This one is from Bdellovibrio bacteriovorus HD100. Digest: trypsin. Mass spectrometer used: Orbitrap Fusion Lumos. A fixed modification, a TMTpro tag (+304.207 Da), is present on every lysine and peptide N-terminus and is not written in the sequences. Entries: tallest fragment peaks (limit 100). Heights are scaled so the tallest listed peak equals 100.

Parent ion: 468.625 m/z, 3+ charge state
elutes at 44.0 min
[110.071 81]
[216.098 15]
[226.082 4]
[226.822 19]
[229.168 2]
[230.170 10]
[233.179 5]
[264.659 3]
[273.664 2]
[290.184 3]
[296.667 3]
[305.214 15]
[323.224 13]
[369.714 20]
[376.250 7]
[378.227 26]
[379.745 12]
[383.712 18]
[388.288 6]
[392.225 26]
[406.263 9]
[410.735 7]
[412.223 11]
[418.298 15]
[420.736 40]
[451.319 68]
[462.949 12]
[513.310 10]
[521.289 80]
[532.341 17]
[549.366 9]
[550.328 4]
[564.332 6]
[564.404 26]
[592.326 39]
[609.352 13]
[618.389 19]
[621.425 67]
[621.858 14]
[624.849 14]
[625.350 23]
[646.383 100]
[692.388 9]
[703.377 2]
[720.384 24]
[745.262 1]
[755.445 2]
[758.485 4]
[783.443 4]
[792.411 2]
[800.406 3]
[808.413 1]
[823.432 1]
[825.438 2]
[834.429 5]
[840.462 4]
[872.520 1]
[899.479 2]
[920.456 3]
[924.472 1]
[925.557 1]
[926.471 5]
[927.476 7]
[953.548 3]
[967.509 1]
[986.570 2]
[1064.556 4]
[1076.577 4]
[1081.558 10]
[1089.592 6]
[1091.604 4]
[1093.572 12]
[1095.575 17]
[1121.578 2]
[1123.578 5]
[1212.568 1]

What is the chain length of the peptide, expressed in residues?
Peptide length = 8 residues.

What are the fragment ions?
y1 +K at 451.319 | y2 +I at 564.404 | y3 +G at 621.425 | y4 +H at 758.485 | y4++ at 379.745 | y5 +N at 872.520 | y7 +GG at 986.570 | b1 +L at 418.298 | b3 +GG at 532.341 | b4 +N at 646.383 | b5 +H at 783.443 | b5++ at 392.225 | b6 +G at 840.462 | b6++ at 420.736 | b7 +I at 953.548 | b5-NH3++ at 383.712 | b6-NH3 at 823.432 | b6-NH3++ at 412.223 | a4 at 618.389 | a5 at 755.445 | a7 at 925.557 | parent-NH3+++ at 462.949 | Imm-H at 110.071 | whole tag at 305.214

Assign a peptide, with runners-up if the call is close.
LGGNHGIK
Chance of being right: 0.99

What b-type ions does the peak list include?
b1, b3, b4, b5, b6 and b7.

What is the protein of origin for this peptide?
Methanol dehydrogenase regulatory protein (moxR, Q6MGN9), residues 304 to 311.

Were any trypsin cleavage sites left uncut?
Zero missed sites.

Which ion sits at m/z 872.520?
m/z 872.520 = y5; the last 5 residues (NHGIK), charge 1+.